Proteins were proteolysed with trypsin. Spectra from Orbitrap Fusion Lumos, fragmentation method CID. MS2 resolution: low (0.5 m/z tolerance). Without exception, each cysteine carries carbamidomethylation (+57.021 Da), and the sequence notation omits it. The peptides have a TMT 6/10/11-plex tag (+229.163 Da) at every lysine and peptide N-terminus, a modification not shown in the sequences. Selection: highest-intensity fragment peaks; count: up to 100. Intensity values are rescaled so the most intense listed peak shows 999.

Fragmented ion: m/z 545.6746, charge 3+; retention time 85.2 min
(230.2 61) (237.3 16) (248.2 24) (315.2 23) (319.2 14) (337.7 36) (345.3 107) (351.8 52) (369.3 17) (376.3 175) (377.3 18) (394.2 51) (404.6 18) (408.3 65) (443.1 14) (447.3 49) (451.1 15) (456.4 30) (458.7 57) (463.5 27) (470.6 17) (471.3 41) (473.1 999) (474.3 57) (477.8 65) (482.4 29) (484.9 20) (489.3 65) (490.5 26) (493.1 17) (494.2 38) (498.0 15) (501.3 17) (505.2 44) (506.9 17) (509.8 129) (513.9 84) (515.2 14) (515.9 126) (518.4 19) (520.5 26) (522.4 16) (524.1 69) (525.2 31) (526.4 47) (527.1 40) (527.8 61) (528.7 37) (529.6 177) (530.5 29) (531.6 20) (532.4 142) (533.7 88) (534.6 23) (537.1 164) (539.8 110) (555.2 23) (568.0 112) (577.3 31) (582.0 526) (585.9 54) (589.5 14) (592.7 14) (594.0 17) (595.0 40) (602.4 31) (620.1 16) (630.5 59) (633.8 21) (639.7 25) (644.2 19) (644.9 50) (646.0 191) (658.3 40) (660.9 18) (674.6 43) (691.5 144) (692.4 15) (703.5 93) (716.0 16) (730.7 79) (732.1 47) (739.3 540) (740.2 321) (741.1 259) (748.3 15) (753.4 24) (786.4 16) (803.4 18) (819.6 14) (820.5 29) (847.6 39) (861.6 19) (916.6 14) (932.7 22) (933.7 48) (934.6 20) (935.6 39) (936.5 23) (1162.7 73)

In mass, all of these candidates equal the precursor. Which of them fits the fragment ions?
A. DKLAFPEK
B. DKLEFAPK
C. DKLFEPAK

B (DKLEFAPK). Matched b and y ions by option: 10 for A, 13 for B and 10 for C.

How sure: very high
Fragment matches:
ion	m/z
b4(2+)	473.1
b6(2+)	582.0
y7(2+)	646.0
y1	376.3
y4	691.5
p-H2O(3+)	539.8
b1	345.3
b6	1162.7
b7(2+)	630.5
b2(2+)	351.8
y6	933.7
y3-H2O	526.4
y2-NH3	456.4
y5	820.5
y6 iso1	934.6
y1 iso1	377.3
y4 iso1	692.4